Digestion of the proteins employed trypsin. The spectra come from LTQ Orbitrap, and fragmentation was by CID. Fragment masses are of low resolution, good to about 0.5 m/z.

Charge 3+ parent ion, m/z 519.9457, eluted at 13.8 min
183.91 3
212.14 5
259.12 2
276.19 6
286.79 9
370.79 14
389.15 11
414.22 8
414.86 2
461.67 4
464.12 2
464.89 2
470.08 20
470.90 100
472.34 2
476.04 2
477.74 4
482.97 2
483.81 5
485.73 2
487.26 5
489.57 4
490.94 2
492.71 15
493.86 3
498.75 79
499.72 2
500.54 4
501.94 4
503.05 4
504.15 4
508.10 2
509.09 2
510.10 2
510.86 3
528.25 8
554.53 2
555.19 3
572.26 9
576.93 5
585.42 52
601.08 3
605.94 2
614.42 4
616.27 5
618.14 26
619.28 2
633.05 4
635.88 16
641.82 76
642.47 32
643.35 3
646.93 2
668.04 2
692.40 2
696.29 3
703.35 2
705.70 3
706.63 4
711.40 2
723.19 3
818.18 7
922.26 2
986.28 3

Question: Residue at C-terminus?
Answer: Arginine, i.e. R.

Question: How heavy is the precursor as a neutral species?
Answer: 1556.815 Da. Working: subtract the proton mass 1.00728 from the m/z, then multiply by 3.

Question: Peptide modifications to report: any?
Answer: Yes. The peptide carries the following: oxidation on M1.

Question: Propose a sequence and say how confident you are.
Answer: M[Oxidation]KLNDLSPAPGSRR (0.99)

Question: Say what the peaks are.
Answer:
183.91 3 unassigned
212.14 5 unassigned
259.12 2 b2-NH3
276.19 6 b2
286.79 9 y5^2+
370.79 14 y7^2+
389.15 11 b3
414.22 8 y8^2+
414.86 2 unassigned
461.67 4 unassigned
464.12 2 unassigned
464.89 2 unassigned
470.08 20 unassigned
470.90 100 y9^2+
472.34 2 unassigned
476.04 2 unassigned
477.74 4 unassigned
482.97 2 unassigned
483.81 5 unassigned
485.73 2 unassigned
487.26 5 unassigned
489.57 4 unassigned
490.94 2 unassigned
492.71 15 unassigned
493.86 3 unassigned
498.75 79 unassigned
499.72 2 unassigned
500.54 4 unassigned
501.94 4 unassigned
503.05 4 unassigned
504.15 4 unassigned
508.10 2 unassigned
509.09 2 unassigned
510.10 2 unassigned
510.86 3 unassigned
528.25 8 y10^2+
554.53 2 unassigned
555.19 3 y5-NH3
572.26 9 y5
576.93 5 unassigned
585.42 52 y11^2+
601.08 3 unassigned
605.94 2 unassigned
614.42 4 b12^2+
616.27 5 unassigned
618.14 26 b5
619.28 2 b5 isotope
633.05 4 unassigned
635.88 16 unassigned
641.82 76 y12^2+
642.47 32 unassigned
643.35 3 unassigned
646.93 2 unassigned
668.04 2 unassigned
692.40 2 unassigned
696.29 3 unassigned
703.35 2 unassigned
705.70 3 unassigned
706.63 4 unassigned
711.40 2 unassigned
723.19 3 unassigned
818.18 7 unassigned
922.26 2 unassigned
986.28 3 unassigned

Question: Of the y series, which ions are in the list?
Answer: y5, y7, y8, y9, y10, y11 and y12.

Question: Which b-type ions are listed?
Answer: b2, b3, b5 and b12.

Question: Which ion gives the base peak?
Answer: That peak, m/z 470.90, is y9^2+: the last 9 residues (LSPAPGSRR), charge 2+.

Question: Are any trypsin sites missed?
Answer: The enzyme failed to cut after K2 and R13, giving a count of 2.